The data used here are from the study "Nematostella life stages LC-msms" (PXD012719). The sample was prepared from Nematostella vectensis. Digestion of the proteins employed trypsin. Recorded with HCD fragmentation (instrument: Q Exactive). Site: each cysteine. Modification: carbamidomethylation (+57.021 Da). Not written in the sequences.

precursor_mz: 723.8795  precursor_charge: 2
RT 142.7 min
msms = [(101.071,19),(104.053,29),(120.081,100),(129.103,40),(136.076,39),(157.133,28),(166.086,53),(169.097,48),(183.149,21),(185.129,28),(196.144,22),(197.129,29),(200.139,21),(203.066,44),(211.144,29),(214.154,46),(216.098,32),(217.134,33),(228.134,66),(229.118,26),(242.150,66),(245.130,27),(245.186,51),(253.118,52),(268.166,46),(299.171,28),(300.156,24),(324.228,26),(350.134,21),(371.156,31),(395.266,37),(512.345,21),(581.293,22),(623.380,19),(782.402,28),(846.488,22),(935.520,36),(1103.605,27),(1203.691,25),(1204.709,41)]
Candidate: SQQDLPLIAIDSF
Reliability: favoured
Ions assigned: 101.071 Q immonium | 120.081 F immonium | 166.086 y1+ | 216.098 b2+ | 253.118 y2+ | 300.156 internal-AID | 324.228 internal-LPL | 350.134 y3-H2O+ | 395.266 internal-PLIA | 623.380 internal-PLIAID | 782.402 b7+ | 1103.605 y10+